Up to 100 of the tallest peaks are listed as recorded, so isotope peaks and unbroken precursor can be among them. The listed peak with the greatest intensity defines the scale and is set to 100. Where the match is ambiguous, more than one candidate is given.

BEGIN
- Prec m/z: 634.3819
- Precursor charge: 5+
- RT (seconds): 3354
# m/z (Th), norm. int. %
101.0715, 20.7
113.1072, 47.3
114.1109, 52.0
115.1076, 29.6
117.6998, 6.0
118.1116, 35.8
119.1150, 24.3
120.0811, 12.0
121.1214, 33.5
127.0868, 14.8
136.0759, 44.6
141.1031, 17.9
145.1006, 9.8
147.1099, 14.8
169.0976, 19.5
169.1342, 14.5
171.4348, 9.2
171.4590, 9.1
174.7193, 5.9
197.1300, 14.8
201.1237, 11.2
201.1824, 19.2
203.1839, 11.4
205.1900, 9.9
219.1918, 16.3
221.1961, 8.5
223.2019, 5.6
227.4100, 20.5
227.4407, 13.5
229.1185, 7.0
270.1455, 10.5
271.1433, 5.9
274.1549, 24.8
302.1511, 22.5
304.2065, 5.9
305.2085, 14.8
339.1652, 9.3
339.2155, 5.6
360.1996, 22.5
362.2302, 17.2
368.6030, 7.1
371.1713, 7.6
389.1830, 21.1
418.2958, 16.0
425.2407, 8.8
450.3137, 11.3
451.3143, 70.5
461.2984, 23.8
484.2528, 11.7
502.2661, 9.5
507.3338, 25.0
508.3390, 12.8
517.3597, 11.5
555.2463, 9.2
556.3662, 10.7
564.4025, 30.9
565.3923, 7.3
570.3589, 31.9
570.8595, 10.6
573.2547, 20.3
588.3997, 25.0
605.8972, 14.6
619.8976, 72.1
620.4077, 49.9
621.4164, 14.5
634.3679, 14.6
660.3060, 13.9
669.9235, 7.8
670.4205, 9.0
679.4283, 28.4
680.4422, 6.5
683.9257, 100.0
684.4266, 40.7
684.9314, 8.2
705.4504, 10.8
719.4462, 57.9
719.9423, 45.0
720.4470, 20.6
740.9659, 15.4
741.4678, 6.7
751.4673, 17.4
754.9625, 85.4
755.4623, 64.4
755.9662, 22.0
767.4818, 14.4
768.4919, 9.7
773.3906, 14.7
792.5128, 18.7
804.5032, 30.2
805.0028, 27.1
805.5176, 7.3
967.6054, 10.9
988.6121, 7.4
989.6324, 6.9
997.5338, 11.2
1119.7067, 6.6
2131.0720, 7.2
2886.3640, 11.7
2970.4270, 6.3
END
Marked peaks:
451.3143 → y1 +K(itraq8)
564.4025 → y2 +L
679.4283 → y3 +D
792.5128 → y4 +L
362.2302 → b1 +(itraq8)-G
461.2984 → b2 +V
570.3589 → b9(2+)
619.8976 → b10(2+) +V
683.9257 → b11(2+) +Q
719.4462 → b12(2+) +A
754.9625 → b13(2+) +A
804.5032 → b14(2+) +V
270.1455 → PAT internal
425.2407 → PVLD internal
573.2547 → PATSES internal
101.0715 → Q immonium
113.1072 → reporter
114.1109 → reporter
115.1076 → reporter
118.1116 → reporter
119.1150 → reporter
121.1214 → reporter
570.8595 → b9(2+)+i
684.4266 → b11(2+)+i
684.9314 → b11(2+)+2i
719.9423 → b12(2+)+i
720.4470 → b12(2+)+2i
755.4623 → b13(2+)+i
755.9662 → b13(2+)+2i
805.0028 → b14(2+)+i
Proposed peptide: (itraq8)-GVAGALRPLVQAAVPATSESPVLDLK(itraq8) (prob. 0.90)
Modified residues: an iTRAQ 8-plex tag on the N-terminus and an iTRAQ 8-plex tag on K26
Share of listed intensity explained: 55%
Cleavages seen: 12 of 25
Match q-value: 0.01
Order not fixed by the main ion series: A3-L9, P15-V22

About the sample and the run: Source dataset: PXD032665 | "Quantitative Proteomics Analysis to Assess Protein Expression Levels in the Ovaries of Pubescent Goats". Species of origin: Capra hircus. Sample conditions: strain: Anhui white goat; material: ovary; itraq mix: prepubertal and pubertal ovaries. Cleavage enzyme: trypsin. For these measurements the instrument was Q Exactive HF.